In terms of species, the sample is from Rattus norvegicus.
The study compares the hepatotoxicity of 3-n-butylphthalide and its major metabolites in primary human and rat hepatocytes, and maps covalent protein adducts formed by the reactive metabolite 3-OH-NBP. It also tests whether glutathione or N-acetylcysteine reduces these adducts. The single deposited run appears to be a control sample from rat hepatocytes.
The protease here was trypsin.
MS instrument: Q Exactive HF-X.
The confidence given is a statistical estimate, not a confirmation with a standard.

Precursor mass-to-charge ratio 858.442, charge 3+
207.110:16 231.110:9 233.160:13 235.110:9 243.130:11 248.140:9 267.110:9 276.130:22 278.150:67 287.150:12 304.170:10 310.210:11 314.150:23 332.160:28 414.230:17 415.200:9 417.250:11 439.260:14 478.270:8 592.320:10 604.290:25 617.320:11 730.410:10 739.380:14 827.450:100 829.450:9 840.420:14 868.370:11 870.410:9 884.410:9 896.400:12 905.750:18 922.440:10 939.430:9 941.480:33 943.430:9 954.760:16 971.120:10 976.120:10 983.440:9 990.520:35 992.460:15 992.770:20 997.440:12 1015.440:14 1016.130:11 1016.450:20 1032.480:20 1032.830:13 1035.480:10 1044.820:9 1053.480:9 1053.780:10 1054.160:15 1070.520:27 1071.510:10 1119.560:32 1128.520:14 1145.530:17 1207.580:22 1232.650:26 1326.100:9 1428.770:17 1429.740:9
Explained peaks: y4 (617.32), y5 (730.41), y6 (827.45), y6++ (414.23), y7 (990.52), y8 (1119.56), y9 (1232.65), y11 (1428.77), b2 (276.13), b9 (1032.48), b10 (1145.53), b9-NH3 (1015.44), b10-NH3 (1128.52), a2 (248.14), int. EIPV (439.26)
Match: QFGPTDKEEIPVLEYPLQQWR, probability 0.90
Mods: none | Elemental formula: C119H177N29O35 | Calculated monoisotopic mass: 2572.2962 Da | Intensity explained: 34% | Cleavages seen: 9 of 20 | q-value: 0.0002 | Protein match: Peroxisomal acyl-coenzyme A oxidase 3 (Acox3, Q63448) | Residues: 335-355 | Species: Rattus norvegicus | Observed mass: 2572.304 Da | Order not fixed by the main ion series: Q1-F2, G3-E9, P11-V12, Q18-R21